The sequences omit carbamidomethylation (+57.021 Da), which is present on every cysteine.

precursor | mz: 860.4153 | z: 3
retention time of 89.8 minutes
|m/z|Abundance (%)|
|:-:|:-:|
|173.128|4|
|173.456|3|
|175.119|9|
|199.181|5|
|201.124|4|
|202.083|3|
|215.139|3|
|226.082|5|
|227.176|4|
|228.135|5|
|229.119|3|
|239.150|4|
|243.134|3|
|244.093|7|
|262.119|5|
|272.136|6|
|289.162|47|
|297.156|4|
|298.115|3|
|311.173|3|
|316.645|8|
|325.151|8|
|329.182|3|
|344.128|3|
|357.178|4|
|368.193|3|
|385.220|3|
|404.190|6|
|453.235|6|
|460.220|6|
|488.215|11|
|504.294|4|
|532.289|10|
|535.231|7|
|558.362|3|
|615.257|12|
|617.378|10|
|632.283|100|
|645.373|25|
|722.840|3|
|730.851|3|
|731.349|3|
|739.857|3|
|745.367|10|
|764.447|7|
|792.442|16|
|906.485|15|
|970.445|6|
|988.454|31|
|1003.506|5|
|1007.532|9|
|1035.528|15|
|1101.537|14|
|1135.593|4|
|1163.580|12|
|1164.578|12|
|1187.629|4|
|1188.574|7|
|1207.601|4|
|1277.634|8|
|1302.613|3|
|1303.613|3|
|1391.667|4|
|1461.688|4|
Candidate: VREFIFNEQNNSIENIPMDNR (prob. 0.99)
Modifications: none
Monoisotopic mass: 2578.2234 Da
Mass error: +0.2 ppm
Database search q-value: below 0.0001
Protein match: Peptidase S8/S53 domain-containing protein (HMPREF0397_0100, D5RA65)
Observed mass: 2578.224 Da
Order not fixed by the main ion series: V1-E3, E14-N15
Peak annotations: {"int(SI-CO)": 173.13, "y1": 175.12, "int(SI)": 201.12, "int(NS)": 202.08, "int(IE-CO)": 215.14, "int(NE-H2O)": 226.08, "int(NI)": 228.14, "b2-NH3": 239.15, "int(IE)": 243.13, "int(NE)": 244.09, "int(FN)": 262.12, "y2-NH3": 272.14, "y2": 289.16, "y5²⁺": 316.65, "int(PMD)": 344.13, "int(IEN)": 357.18, "b3-NH3": 368.19, "b3": 385.22, "y3": 404.19, "a4": 504.29, "b4": 532.29, "y4": 535.23, "y5-NH3": 615.26, "a5": 617.38, "y5": 632.28, "b5": 645.37, "b12-H2O²⁺": 730.85, "b12-NH3²⁺": 731.35, "b12²⁺": 739.86, "y6": 745.37, "a6": 764.45, "b6": 792.44, "b7": 906.49, "y8-H2O": 970.45, "y8": 988.45, "a8": 1007.53, "b8": 1035.53, "y9": 1101.54, "a9": 1135.59, "b9": 1163.58, "b9 isotope": 1164.58, "y10": 1188.57, "b10": 1277.63, "y11": 1302.61, "y11 isotope": 1303.61, "b11": 1391.67, "b12-NH3": 1461.69}

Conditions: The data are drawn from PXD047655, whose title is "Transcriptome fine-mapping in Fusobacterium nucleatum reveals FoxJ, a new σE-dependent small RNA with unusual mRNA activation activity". Organism(s): Fusobacterium nucleatum subsp. nucleatum ATCC 23726. Sample conditions: strain: ATCC 23726; material: cells; genome: NZ_CP028109.1. Enzymatic digestion was performed using trypsin. Spectra from Orbitrap Fusion, fragmentation method HCD.